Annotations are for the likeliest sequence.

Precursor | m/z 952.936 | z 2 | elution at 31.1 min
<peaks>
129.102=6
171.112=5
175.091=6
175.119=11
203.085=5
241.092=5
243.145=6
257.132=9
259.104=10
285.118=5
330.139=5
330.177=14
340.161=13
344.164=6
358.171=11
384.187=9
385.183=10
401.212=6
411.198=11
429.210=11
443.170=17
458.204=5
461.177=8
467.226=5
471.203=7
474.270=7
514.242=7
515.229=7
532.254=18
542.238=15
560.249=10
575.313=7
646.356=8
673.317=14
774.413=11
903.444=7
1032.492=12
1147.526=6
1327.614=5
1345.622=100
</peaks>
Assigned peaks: y12 at 1345.622, a7 at 532.254, b6-H2O at 443.170, b7-H2O at 542.238, y12²⁺ at 673.317, y9 at 1032.492, y1 at 175.119, y7 at 774.413, internal QATG at 358.171, internal SGGG at 259.104, b7 at 560.249, y6 at 646.356, b6 at 461.177, y5 at 575.313, y4 at 474.270, y8 at 903.444, y10 at 1147.526, a2 at 175.091, y12-H2O at 1327.614, b2 at 203.085, internal GL at 171.112
Sequence: MASGGGVPTDEEQATGLER (very high, 99%)
Elemental formula: C76H125N23O32S
Calculated monoisotopic mass: 1903.8582 Da
Bonds covered: 11 of 18
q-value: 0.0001
Measured neutral mass: 1903.857 Da
Stretches of unproven order: M1-A2, S3-G6, P8-T9, G16-E18

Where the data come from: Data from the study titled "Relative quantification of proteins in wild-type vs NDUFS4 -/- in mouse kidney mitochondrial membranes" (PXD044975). Sample species: Mus musculus. The sample: material: kidney mitochondrial membranes; genotype: Ndufs4 knockout (-/-); health: Leigh syndrome model; time: age 4-5 weeks. The protein sample was treated with trypsin for digestion. How were the spectra acquired? On Q Exactive HF, using HCD.